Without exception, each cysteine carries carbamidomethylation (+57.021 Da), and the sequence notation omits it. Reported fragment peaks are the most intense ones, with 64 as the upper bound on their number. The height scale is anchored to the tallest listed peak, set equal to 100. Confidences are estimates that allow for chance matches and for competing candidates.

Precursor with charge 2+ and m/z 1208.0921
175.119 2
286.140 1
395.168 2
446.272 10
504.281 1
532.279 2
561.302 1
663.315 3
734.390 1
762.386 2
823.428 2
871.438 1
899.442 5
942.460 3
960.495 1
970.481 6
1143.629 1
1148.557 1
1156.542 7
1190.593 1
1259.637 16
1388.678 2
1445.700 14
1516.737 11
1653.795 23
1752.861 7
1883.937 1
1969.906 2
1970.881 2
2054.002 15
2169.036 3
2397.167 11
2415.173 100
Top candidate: FVDGLMVHAGEPTTHYVDTAVR, 0.99
Elemental formula: C107H163N29O33S | Calculated mass: 2414.1689 Da | Precursor mass error: +0.3 ppm | Share of listed intensity explained: 93% | Cleavages seen: 14 of 21 | Protein's organism: Nematostella vectensis | Order not shown by the fragments: F1-V2, G4-L5, P12-T14, Y16-V17, T19-V21
Peak assignments:
y1: 175.12
y4: 446.27
y5: 561.30
y7: 823.43
y8: 960.50
y11: 1259.64
y12: 1388.68
y13: 1445.70
y14: 1516.74
y15: 1653.80
y16: 1752.86
y17^2+: 942.46
y19: 2054.00
y20: 2169.04
b5: 532.28
b6: 663.32
b7: 762.39
b8: 899.44
b9: 970.48
b11: 1156.54
b18: 1969.91
a5: 504.28
a7: 734.39
prec: 2415.17
int(DGL): 286.14
int(HAGE): 395.17

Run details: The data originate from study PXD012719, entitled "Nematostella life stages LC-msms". The sample was obtained from Nematostella vectensis. Proteins were subjected to digestion with trypsin. What were the spectra measured on? Q Exactive. Note that fragments of known charge are reported as if singly charged.